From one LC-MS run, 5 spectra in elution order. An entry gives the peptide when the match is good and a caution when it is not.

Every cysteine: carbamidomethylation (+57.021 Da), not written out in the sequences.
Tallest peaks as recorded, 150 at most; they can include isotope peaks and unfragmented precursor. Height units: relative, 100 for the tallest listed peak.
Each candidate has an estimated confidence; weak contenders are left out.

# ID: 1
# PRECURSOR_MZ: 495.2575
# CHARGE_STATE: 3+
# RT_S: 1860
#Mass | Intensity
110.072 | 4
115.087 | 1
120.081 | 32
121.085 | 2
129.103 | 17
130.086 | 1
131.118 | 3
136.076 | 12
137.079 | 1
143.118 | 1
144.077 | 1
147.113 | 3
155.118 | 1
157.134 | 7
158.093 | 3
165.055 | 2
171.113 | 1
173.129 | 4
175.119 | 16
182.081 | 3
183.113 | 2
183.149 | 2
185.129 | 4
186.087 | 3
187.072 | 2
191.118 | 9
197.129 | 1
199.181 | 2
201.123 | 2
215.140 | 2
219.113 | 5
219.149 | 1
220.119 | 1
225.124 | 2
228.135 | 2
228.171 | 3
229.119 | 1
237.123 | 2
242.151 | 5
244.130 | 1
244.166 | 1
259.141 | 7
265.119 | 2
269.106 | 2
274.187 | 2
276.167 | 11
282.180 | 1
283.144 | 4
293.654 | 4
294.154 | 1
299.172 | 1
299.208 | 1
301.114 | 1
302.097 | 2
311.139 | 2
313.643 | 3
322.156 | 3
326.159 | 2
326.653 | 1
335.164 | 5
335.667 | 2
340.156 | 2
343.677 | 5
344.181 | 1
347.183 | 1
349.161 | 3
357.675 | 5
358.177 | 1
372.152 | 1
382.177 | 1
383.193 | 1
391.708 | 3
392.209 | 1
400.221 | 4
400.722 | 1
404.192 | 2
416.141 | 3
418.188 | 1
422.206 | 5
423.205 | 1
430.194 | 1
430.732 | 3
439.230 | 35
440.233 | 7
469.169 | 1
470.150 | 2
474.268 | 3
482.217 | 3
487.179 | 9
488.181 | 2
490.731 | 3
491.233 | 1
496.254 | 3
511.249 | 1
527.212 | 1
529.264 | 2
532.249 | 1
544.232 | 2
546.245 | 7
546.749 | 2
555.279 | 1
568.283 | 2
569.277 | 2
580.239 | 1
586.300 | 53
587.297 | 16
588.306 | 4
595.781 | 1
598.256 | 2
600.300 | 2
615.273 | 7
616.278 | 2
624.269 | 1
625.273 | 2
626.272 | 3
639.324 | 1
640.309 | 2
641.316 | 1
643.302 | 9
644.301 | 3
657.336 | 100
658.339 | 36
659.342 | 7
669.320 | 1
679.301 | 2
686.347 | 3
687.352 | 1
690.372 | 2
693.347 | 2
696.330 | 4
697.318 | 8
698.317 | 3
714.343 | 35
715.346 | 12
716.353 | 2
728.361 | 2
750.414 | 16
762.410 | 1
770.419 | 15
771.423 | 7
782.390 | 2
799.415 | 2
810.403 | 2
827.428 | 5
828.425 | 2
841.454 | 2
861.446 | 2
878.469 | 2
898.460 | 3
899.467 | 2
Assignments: none
Sequences that fit: unknown

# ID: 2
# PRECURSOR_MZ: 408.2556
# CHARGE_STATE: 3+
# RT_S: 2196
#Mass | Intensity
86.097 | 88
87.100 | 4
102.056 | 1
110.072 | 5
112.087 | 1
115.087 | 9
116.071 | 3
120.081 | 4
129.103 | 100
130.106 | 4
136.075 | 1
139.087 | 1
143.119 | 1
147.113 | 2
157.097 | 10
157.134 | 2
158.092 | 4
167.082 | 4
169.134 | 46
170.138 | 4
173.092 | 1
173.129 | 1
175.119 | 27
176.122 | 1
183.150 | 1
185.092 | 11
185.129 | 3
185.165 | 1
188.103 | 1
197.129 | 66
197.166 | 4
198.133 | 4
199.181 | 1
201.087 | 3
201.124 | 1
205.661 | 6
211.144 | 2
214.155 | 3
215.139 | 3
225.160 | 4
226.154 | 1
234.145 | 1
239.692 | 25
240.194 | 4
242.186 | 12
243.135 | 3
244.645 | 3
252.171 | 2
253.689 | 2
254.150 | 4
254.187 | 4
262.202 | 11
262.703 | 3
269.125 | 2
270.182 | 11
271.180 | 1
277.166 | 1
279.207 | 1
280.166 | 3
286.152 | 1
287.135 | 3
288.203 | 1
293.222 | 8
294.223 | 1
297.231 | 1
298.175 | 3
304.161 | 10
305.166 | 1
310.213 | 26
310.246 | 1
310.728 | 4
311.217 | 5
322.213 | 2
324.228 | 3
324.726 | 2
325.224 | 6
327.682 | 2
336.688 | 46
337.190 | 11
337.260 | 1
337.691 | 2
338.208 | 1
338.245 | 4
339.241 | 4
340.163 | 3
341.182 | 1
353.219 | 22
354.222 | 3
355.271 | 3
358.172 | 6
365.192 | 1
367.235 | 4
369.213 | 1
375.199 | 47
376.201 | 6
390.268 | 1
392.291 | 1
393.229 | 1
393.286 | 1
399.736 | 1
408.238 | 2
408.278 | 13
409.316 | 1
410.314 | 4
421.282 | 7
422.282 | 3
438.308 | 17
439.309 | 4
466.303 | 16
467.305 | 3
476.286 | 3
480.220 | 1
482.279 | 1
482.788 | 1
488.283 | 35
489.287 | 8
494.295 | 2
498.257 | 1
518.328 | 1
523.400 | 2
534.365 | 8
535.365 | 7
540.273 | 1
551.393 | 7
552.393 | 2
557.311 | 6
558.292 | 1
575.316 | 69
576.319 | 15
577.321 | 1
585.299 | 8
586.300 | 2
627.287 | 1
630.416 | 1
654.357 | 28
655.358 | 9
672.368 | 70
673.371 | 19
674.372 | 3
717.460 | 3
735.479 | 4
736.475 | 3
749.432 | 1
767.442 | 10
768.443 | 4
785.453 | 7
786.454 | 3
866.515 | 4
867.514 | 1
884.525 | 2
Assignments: none
Sequences that fit: no peptide assigned

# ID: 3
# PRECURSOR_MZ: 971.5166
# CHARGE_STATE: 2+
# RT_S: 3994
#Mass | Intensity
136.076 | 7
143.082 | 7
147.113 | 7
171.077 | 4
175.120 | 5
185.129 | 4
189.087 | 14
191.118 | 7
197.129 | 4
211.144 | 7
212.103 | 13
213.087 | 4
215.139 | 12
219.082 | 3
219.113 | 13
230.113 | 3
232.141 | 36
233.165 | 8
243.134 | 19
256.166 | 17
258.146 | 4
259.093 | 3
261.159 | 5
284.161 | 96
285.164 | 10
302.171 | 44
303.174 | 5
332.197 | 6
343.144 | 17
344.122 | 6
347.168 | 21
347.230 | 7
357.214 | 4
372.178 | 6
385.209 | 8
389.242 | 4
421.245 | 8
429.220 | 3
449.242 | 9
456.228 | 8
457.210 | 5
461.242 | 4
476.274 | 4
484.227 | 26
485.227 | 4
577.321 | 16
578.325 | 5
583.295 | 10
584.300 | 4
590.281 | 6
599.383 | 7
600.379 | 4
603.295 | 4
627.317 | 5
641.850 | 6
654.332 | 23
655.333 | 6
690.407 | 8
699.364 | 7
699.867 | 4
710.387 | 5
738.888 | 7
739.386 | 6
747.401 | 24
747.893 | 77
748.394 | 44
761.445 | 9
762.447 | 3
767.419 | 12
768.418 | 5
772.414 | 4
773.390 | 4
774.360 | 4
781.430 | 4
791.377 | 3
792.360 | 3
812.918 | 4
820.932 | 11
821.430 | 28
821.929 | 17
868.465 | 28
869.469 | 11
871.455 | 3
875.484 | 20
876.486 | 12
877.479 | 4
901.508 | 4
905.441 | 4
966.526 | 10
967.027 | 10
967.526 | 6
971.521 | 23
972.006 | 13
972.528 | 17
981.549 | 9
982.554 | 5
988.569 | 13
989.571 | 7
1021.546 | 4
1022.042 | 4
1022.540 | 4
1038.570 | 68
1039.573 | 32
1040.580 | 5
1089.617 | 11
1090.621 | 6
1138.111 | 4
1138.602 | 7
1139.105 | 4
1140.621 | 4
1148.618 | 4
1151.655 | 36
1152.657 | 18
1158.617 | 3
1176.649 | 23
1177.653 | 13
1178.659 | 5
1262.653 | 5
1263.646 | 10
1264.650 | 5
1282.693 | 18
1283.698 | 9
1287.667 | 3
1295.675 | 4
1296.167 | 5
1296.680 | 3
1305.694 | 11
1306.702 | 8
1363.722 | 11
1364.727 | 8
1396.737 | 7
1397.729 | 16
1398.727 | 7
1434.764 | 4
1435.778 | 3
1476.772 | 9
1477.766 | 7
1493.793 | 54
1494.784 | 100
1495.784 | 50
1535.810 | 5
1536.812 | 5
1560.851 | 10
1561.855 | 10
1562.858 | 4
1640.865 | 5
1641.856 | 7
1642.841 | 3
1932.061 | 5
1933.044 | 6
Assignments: none
Sequences that fit: none found

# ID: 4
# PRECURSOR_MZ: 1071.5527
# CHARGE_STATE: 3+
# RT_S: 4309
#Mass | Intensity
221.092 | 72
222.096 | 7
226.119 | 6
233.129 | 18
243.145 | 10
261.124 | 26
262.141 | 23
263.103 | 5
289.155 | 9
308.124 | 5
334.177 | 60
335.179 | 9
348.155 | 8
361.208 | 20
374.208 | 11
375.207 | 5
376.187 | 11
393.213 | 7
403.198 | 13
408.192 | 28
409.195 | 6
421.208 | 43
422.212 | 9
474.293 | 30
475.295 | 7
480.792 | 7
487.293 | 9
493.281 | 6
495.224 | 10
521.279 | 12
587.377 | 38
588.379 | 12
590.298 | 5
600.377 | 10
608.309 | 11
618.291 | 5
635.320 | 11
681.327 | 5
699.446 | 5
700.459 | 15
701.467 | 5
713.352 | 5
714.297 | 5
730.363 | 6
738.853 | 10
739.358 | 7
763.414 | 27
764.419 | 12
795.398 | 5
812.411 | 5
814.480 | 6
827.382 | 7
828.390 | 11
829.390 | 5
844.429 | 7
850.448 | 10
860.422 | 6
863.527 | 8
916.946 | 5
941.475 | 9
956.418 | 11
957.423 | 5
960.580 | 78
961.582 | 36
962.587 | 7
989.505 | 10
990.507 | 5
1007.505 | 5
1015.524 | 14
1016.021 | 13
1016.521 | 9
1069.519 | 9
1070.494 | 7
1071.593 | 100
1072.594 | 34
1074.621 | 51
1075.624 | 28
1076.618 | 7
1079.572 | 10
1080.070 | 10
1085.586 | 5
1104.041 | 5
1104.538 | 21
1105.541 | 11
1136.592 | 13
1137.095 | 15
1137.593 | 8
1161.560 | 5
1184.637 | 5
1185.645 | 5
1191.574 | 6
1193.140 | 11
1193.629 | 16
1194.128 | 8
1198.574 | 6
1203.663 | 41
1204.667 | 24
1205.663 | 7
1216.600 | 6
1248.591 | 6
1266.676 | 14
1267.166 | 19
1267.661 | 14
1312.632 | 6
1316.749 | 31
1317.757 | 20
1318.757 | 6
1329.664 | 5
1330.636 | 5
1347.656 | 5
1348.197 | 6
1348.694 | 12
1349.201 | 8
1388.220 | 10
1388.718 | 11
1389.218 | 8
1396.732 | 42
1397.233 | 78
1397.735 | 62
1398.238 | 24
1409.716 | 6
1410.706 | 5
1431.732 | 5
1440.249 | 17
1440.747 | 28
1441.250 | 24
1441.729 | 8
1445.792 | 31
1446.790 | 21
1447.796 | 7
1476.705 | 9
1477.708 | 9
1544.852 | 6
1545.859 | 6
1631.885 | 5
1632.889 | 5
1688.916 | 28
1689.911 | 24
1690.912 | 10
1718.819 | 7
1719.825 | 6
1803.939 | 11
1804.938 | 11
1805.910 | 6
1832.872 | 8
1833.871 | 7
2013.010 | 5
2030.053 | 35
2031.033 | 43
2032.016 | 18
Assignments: none
Sequences that fit: not identified

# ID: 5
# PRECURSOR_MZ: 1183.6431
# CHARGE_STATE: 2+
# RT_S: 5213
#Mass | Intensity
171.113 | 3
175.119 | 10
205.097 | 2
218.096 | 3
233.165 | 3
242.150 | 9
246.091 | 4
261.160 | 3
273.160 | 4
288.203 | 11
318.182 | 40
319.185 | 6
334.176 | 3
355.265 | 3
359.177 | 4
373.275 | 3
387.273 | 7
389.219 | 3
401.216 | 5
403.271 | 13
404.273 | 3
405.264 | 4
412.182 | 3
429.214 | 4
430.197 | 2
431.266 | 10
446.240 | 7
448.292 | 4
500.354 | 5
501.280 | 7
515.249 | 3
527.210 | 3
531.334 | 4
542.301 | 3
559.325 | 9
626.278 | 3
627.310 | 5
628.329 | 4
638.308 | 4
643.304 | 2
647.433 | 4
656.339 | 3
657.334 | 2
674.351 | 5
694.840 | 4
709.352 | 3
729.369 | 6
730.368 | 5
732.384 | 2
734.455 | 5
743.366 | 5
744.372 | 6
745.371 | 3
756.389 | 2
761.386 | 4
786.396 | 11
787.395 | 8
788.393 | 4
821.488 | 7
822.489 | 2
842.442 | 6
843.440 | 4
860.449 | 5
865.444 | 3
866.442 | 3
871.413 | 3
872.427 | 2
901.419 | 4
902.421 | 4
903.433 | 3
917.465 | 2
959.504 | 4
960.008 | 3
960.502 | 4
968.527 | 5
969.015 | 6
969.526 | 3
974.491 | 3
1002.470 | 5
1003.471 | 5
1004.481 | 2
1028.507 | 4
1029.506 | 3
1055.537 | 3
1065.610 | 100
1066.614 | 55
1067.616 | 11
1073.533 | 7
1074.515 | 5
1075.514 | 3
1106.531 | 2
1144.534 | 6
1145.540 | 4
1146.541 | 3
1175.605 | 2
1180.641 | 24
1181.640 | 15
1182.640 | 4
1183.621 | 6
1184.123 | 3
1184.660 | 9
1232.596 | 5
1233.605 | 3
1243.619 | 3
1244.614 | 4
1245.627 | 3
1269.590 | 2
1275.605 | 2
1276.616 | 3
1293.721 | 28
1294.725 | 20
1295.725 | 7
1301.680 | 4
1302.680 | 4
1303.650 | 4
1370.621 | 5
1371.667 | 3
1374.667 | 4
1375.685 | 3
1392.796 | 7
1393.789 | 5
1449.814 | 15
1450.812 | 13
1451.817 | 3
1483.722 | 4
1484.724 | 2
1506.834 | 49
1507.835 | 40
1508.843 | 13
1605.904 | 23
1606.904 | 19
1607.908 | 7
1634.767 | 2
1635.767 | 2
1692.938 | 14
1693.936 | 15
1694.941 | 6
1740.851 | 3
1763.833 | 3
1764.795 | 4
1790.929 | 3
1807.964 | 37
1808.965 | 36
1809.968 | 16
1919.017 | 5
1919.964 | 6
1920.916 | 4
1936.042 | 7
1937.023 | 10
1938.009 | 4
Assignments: none
Sequences that fit: no reliable match
Seems to contain ions of: LGFLQNSVGGVLDPFSSFLVLR, 2+, precursor 1183.15. Ions: b2 171.113, y1 175.119, y2 288.203, b3 318.182, y3 387.273, b4 431.266, y4 500.354, b5 559.325, y5 647.433, y6 734.455, y7 821.488, y9 1065.610, y10 1180.641, y11 1293.721, y12 1392.796, y13 1449.814, y14 1506.834, y15 1605.904, y16 1692.938

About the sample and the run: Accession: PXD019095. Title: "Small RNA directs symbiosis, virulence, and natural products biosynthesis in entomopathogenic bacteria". The analysed material came from Photorhabdus laumondii. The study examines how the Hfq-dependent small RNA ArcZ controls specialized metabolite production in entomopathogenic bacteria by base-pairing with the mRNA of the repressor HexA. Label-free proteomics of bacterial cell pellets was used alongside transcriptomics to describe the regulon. Proteins were proteolysed with trypsin. Acquired on Q Exactive.